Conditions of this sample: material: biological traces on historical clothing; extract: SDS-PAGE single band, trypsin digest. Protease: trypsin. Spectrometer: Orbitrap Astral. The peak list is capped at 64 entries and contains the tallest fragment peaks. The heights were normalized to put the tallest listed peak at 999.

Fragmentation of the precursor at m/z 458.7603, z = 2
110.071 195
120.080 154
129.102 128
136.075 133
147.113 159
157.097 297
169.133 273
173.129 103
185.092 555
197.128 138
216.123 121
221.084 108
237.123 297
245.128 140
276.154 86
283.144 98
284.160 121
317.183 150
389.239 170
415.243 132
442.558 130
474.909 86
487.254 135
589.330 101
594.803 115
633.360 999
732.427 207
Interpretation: SPVPFLEK
ID confidence: almost certain
Not ruled out: none in contention
Monoisotopic mass: 915.5066 Da
Precursor mass error: -0.6 ppm
Intensity explained: 72%
Observed mass: 915.506 Da
Assigned peaks:
110.071 195 n/a
120.080 154 immonium F
129.102 128 y1-H2O
136.075 133 n/a
147.113 159 y1
157.097 297 a2
169.133 273 int. PV-CO
173.129 103 n/a
185.092 555 b2
197.128 138 int. PV
216.123 121 n/a
221.084 108 n/a
237.123 297 n/a
245.128 140 int. PF
276.154 86 y2
283.144 98 n/a
284.160 121 b3
317.183 150 y5^2
389.239 170 y3
415.243 132 y7^2
442.558 130 n/a
474.909 86 n/a
487.254 135 int. PFLE
589.330 101 n/a
594.803 115 n/a
633.360 999 y5
732.427 207 y6